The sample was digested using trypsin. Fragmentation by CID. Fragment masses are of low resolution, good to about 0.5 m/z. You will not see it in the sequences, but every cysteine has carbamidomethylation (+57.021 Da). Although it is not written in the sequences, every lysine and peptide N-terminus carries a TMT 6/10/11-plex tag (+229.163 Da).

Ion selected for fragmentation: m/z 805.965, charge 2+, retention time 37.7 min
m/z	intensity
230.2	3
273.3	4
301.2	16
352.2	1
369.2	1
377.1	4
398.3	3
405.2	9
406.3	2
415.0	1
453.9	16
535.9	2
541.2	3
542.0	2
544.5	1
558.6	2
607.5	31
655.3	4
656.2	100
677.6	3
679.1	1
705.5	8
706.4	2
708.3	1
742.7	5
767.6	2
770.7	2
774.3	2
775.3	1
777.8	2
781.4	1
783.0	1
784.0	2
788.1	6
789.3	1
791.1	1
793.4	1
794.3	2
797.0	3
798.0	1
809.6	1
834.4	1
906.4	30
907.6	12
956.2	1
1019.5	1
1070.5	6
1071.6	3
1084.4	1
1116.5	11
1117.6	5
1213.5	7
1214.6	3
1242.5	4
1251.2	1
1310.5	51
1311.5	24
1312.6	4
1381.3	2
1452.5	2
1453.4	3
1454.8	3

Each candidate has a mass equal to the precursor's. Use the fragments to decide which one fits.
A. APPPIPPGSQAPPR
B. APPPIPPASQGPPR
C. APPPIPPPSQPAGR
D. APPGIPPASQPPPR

The answer is APPPIPPGSQAPPR, option A.

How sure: 0.99
Fragment ions:
655.3  y6
405.2  y8^2+
906.4  y9
453.9  y9^2+
1116.5  y11
1213.5  y12
607.5  y12^2+
1310.5  y13
656.2  y13^2+
301.2  b1
398.3  b2
705.5  b5
1242.5  b11
273.3  a1
677.6  a5
774.3  a6
797.0  prec-H2O^2+
706.4  b5 isotope
907.6  y9 isotope
1117.6  y11 isotope
1311.5  y13 isotope